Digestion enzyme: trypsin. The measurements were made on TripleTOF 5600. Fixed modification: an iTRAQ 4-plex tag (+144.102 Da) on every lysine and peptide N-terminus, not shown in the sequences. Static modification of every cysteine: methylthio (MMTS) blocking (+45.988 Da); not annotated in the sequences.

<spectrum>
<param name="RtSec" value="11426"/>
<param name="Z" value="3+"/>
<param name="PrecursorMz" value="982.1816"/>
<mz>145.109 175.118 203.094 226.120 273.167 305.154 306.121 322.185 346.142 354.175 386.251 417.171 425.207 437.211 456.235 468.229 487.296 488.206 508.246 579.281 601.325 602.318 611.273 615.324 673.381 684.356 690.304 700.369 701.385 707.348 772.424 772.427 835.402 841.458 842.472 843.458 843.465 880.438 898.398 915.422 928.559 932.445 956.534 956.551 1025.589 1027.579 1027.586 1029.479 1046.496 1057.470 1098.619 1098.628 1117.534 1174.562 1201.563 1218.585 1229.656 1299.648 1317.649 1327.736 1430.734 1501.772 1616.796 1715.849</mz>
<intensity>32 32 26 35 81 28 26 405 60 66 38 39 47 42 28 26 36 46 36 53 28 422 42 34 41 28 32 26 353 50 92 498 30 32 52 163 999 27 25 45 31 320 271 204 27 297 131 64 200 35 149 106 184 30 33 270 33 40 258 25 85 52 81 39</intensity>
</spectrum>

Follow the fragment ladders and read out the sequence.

Precursor record: m/z 982.1816 | charge 3+ | neutral mass 2943.523 Da.

y series | from C-terminus | start H2O + H+ (19.018):
y1 175.118: +156.100 = R
y2 322.185: +147.067 = F
y3 437.211: +115.026 = D
y4 508.246: +71.035 = A
y5 579.281: +71.035 = A
y6 707.348: +128.067 = Q
y7 835.402: +128.054 = Q
y8 932.445: +97.043 = P
y9 1046.496: +114.051 = N
y10 1117.534: +71.038 = A
y11 1218.585: +101.051 = T
y12 1317.649: +99.064 = V
y13 1430.734: +113.085 = L/I
y14 1501.772: +71.038 = A
y15 1616.796: +115.024 = D
y16 1715.849: +99.053 = V
Subtracting the last y ion from MH+: 1228.68 = an unassigned stretch

For the b series, read from the N-terminus and start from a proton (1.007):
b1 273.167: +272.160 = Q with the terminal +144.10
b2 386.251: +113.084 = L/I
b3 487.296: +101.045 = T
b4 602.318: +115.022 = D
b5 701.385: +99.067 = V
b6 772.427: +71.042 = A
b7 843.465: +71.038 = A
b8 956.551: +113.086 = L/I
b9 1027.586: +71.035 = A
b10 1098.628: +71.042 = A
b11 1229.656: +131.028 = M

The peptide comes out as QITDVAAIAAMVDAIVTANPQQAADFR, calculated mass 2943.525 Da. These steps cannot tell L from I.

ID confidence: very strong
Peak labels: b7 = 843.465, b6 = 772.427, b4 = 602.318, y2 = 322.185, b5 = 701.385, y8 = 932.445, y11 = 1218.585, y12 = 1317.649, b8 = 956.551, y9 = 1046.496, y10 = 1117.534, b9 = 1027.586, b10 = 1098.628, y13 = 1430.734, y15 = 1616.796, b1 = 273.167, y6 2+ = 354.175, y9-NH3 = 1029.479, internal MVD = 346.142, y5 = 579.281, y14 = 1501.772, y6 = 707.348, y8-NH3 = 915.422, y3 = 437.211, internal PQQAAD = 611.273, y12-H2O = 1299.648, y16 = 1715.849, b2 = 386.251, b3 = 487.296, y4 = 508.246, b11 = 1229.656, y11-NH3 = 1201.563, y1 = 175.118, whole tag = 145.109, a8 = 928.559, y7 = 835.402, b5-NH3 = 684.356, y2-NH3 = 305.154